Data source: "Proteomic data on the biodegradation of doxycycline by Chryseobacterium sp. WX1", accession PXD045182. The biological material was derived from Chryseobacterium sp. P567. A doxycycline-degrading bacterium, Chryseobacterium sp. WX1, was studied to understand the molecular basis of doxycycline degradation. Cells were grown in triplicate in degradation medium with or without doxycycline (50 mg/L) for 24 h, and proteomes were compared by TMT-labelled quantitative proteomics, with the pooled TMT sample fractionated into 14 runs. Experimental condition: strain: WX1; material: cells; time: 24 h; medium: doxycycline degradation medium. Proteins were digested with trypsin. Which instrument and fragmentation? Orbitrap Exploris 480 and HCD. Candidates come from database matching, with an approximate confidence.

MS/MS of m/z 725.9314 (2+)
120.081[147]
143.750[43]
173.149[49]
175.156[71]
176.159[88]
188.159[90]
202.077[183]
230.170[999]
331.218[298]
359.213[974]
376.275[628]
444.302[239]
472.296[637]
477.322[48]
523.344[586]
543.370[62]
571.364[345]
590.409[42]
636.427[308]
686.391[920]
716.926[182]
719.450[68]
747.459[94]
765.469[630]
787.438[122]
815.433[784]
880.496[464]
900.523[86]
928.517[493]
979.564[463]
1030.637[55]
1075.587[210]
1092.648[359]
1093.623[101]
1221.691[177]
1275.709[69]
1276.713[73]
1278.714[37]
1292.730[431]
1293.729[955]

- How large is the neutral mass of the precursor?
  Take the m/z, subtract 1.00728, multiply what remains by 2, and you get 1449.848 Da.

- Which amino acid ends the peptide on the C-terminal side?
  K = lysine.

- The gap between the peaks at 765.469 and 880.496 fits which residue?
  Delta = 115.027; match: aspartate (D) (residue mass 115.027).

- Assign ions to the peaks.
  - y1 +K(+229.16), 376.275
- y2 +F, 523.344
- y3 +I, 636.427
- y4 +E, 765.469
- y5 +D, 880.496
- y6 +V, 979.564
- y7 +I, 1092.648
- b1 +(+229.16)-E, 359.213
- b2 +I, 472.296
- b3 +V, 571.364
- b4 +D, 686.391
- b5 +E, 815.433
- b6 +I, 928.517
- b7 +F, 1075.587
- y4-H2O, 747.459
- a1, 331.218
- a2, 444.302
- a3, 543.370
- a5, 787.438
- a6, 900.523
- precursor-H2O(2+), 716.926
- immonium F, 120.081
- cleaved tag, 230.170

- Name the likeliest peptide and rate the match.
  (+229.16)-EIVDEIFK(+229.16) [confident]

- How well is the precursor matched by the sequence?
  Compared with the calculated m/z (725.9315), the error amounts to -0.2 ppm.